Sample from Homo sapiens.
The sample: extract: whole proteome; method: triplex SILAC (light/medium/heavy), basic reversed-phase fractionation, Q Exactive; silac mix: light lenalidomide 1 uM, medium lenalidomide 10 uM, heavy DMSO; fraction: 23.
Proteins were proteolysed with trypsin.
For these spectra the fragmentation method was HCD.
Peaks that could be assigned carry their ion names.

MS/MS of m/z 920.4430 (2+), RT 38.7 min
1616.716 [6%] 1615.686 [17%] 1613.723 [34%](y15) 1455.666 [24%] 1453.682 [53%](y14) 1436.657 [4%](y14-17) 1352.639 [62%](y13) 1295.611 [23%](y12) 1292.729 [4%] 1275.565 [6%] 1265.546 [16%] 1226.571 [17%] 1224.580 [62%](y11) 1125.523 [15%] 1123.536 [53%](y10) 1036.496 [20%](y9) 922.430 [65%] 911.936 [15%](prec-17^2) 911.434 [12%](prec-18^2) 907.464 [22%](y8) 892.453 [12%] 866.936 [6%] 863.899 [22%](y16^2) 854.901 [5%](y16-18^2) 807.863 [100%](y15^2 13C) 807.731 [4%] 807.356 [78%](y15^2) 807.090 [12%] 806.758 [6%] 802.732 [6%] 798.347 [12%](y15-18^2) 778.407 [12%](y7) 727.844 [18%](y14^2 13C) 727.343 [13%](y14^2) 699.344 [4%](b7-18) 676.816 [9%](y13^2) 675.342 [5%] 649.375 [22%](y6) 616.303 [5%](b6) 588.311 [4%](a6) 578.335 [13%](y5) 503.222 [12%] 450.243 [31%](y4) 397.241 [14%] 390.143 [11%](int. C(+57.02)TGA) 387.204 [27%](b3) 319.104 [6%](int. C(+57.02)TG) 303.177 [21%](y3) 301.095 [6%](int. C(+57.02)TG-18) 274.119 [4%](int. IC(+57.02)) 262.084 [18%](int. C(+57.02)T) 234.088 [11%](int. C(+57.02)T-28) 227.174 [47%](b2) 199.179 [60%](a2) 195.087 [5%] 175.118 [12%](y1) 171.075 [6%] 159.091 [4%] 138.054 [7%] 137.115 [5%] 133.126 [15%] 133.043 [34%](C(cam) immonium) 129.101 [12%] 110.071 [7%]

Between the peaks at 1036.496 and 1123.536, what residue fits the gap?
The interval measures 87.040 and matches serine (S), residue mass 87.032.

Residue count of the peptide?
Peptide length = 17 residues.

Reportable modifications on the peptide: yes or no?
Yes. Modification(s): carbamidomethylation on C3.

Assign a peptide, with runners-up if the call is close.
IIC(+57.02)TGATSEEEAKFGAR (prob. 99%)

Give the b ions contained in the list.
b2, b3 and b6.